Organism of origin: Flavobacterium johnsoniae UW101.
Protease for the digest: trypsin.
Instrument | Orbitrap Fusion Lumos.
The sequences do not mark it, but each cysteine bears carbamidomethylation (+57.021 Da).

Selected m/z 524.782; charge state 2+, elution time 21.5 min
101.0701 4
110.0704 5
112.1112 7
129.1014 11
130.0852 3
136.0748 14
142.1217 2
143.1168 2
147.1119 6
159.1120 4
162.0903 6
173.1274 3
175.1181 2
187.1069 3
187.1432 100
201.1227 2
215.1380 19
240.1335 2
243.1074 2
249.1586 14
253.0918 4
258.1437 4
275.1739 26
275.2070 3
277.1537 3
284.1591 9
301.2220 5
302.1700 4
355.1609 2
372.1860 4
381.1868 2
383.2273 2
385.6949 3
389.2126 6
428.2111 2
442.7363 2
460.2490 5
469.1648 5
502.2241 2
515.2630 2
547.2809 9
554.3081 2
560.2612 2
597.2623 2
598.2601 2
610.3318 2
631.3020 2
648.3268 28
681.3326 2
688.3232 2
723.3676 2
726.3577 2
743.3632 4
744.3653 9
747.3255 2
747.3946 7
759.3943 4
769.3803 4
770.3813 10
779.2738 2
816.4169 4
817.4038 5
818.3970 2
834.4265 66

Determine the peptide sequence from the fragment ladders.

The 2+ precursor ion, m/z 524.782, has neutral mass 1047.549 Da.

Reading the y ions from the C-terminus, with water plus a proton (19.018) as the start:
y1 147.1119: +128.0941 = K
y3 389.2126: +242.1007 = a gap that may be N + Q (this step gives no order)
y4 460.2490: +71.0364 = A
y5 547.2809: +87.0319 = S
y6 648.3268: +101.0459 = T
y7 747.3946: +99.0678 = V
y8 834.4265: +87.0319 = S
What is left from the last y ion to MH+: 214.13 = a gap that may be L/I + T (this step gives no order)

Start at 1.007 (a proton) and follow the b series from the N-terminus:
b2 215.1380: +214.1307 = a gap that may be L/I + T (this step gives no order)
b3 302.1700: +87.0320 = S

Reading, N- to C-terminus: {214.1307}SVTSA{242.1007}K (unresolved stretches are given as masses).

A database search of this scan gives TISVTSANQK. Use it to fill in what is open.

The gap of 214.1307 is TI, calculated 214.132.
The gap of 242.1007 is NQ, calculated 242.102.
Whole peptide: calculated 1047.556 Da, measured 1047.549.

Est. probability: 99%
Assigned peaks:
101.0701 → imm Q
129.1014 → y1-H2O+
130.0852 → y1-NH3+
147.1119 → y1+
159.1120 → int(SV-CO)
173.1274 → int(IS-CO)
187.1069 → int(SV)
187.1432 → a2+
201.1227 → int(IS)
215.1380 → b2+
243.1074 → int(NQ)
258.1437 → y2-NH3+
284.1591 → b3-H2O+
302.1700 → b3+
372.1860 → y3-NH3+
383.2273 → b4-H2O+
389.2126 → y3+
460.2490 → y4+
547.2809 → y5+
631.3020 → y6-NH3+
648.3268 → y6+
747.3946 → y7+
816.4169 → y8-H2O+
817.4038 → y8-NH3+
834.4265 → y8+